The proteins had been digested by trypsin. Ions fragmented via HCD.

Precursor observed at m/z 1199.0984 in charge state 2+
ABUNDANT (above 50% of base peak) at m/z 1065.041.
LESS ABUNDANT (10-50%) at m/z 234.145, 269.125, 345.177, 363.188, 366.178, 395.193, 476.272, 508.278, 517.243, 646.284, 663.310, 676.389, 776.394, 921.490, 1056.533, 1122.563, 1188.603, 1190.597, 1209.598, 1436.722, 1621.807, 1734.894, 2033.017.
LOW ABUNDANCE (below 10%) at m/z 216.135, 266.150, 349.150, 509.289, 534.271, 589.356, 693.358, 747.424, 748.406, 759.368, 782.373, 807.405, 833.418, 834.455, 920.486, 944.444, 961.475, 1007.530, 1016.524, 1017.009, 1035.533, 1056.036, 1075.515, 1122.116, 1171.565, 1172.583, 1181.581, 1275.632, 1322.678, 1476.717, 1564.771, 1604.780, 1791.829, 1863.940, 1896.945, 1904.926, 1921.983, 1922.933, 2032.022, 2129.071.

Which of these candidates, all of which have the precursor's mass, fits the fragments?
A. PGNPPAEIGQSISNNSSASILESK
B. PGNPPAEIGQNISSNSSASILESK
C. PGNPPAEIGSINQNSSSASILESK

The peptide is PGNPPAEIGQNISSNSSASILESK (B). Matched fragment ions of the b and y series: 26 for A, 31 for B and 25 for C.

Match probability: 0.99
Matched peaks: 1065.041 is y21^2 | 476.272 is y4 | 1621.807 is y16 | 1209.598 is y12 | 234.145 is y2 | 776.394 is b8 | 269.125 is b3 | 1190.597 is parent-NH3^2 | 663.310 is b7 | 1122.563 is y11 | 676.389 is y6 | 1056.533 is y21-NH3^2 | 1188.603 is b12 | 1734.894 is y17 | 366.178 is b4 | 646.284 is b7-NH3 | 363.188 is y3 | 345.177 is y3-H2O | 508.278 is int(PPAEI) | 395.193 is int(PPAE) | 921.490 is y9 | 2033.017 is y20 isotope | 1436.722 is y14 | 517.243 is b6-NH3 | 1056.036 is y21-H2O^2 | 961.475 is b10 | 589.356 is y5 | 2032.022 is y20 | 1075.515 is b11 | 1322.678 is y13 | 834.455 is y8 | 759.368 is b8-NH3 | 747.424 is y7 | 349.150 is b4-NH3 | 534.271 is b6 | 1863.940 is y18 | 1275.632 is b13 | 266.150 is int(PPA) | 1035.533 is y10 | 1564.771 is y15 | 1171.565 is b12-NH3 | 216.135 is y2-H2O | 1604.780 is y16-NH3 | 833.418 is b9 | 1476.717 is b15 | 944.444 is b10-NH3 | 2129.071 is y21 | 1791.829 is b19-NH3